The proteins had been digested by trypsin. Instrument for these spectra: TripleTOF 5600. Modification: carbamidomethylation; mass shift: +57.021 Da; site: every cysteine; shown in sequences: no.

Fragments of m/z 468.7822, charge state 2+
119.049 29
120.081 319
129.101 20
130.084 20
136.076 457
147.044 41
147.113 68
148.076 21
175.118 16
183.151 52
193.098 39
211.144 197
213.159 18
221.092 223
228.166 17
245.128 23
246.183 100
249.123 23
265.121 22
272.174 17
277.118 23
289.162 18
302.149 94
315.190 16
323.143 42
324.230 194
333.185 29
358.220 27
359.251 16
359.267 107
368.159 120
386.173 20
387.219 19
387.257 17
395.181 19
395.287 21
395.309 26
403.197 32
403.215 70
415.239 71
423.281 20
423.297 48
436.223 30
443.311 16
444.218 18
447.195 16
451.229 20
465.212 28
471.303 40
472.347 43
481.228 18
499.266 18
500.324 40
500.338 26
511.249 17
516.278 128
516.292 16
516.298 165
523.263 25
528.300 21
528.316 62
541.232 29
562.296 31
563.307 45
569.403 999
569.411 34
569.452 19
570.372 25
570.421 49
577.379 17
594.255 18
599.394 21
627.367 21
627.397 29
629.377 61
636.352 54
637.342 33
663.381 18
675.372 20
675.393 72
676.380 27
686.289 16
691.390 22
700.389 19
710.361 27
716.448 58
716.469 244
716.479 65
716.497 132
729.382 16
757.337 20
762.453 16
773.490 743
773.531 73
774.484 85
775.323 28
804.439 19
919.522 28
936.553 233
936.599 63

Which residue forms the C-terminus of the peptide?
Lysine [K].

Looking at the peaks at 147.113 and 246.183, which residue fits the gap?
The match is valine (V): gap 99.070, residue mass 99.068.

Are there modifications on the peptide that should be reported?
The answer is no.

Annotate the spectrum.
147.113 y1 +K, 246.183 y2 +V, 359.267 y3 +I, 472.347 y4 +I, 569.403 y5 +P, 716.469 y6 +F, 773.490 y7 +G, 387.257 y7(2+), 221.092 b2 +YG, 368.159 b3 +F, 465.212 b4 +P, 691.390 b6 +II, 129.101 y1-H2O, 130.084 y1-NH3, 228.166 y4-NH3(2+), 447.195 b4-H2O, 193.098 a2, 936.553 precursor, 211.144 internal-PI, 213.159 internal-IV, 245.128 internal-FP, 302.149 internal-GFP, 324.230 internal-PII, 423.297 internal-PIIV, 120.081 imm F, 136.076 imm Y

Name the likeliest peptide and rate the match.
YGFPIIVK
Confidence: 0.99

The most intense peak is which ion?
At m/z 569.403: y5, corresponding to the last 5 residues (PIIVK), charge 1+.

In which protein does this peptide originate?
pyruvate carboxylase (A0AAF5CYI7), residues 189 to 196 (other genes whose proteins hold it: 2).

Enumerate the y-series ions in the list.
y1, y2, y3, y4, y5, y6 and y7.